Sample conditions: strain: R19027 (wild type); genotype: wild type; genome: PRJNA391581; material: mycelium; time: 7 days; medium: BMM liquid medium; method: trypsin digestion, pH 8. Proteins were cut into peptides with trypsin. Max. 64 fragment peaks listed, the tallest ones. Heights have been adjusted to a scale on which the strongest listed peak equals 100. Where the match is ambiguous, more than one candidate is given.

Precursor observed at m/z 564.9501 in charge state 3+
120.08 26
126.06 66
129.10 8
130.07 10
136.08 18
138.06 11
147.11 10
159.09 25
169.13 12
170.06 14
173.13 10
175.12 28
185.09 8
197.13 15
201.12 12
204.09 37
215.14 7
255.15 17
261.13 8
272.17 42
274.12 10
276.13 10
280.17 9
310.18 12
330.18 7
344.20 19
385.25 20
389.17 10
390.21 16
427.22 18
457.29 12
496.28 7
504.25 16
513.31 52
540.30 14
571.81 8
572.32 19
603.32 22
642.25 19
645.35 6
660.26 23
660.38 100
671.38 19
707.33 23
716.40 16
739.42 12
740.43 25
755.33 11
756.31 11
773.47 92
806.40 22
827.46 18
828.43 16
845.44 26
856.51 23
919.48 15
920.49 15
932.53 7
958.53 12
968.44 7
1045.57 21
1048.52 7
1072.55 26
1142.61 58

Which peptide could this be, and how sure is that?
QNDSTNLM(+15.99)LFQIPR
Estimated probability: 99%
Also possible: none in contention

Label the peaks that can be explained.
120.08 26 ?
126.06 66 ?
129.10 8 ?
130.07 10 ?
136.08 18 ?
138.06 11 ?
147.11 10 ?
159.09 25 ?
169.13 12 ?
170.06 14 ?
173.13 10 ?
175.12 28 y1
185.09 8 ?
197.13 15 ?
201.12 12 ?
204.09 37 ?
215.14 7 ?
255.15 17 y2-NH3
261.13 8 ?
272.17 42 y2
274.12 10 ?
276.13 10 ?
280.17 9 ?
310.18 12 ?
330.18 7 ?
344.20 19 ?
385.25 20 y3
389.17 10 ?
390.21 16 ?
427.22 18 ?
457.29 12 ?
496.28 7 y4-NH3
504.25 16 ?
513.31 52 y4
540.30 14 ?
571.81 8 ?
572.32 19 ?
603.32 22 ?
642.25 19 b6-H2O
645.35 6 ?
660.26 23 b6
660.38 100 y5
671.38 19 ?
707.33 23 ?
716.40 16 ?
739.42 12 ?
740.43 25 ?
755.33 11 b7-H2O
756.31 11 b7-NH3
773.47 92 y6
806.40 22 ?
827.46 18 ?
828.43 16 ?
845.44 26 ?
856.51 23 y7-CH4SO
919.48 15 ?
920.49 15 y7
932.53 7 ?
958.53 12 ?
968.44 7 ?
1045.57 21 ?
1048.52 7 ?
1072.55 26 ?
1142.61 58 ?

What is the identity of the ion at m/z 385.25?
Ion y3 is the peak at m/z 385.25: the last 3 residues (IPR), charge 1+.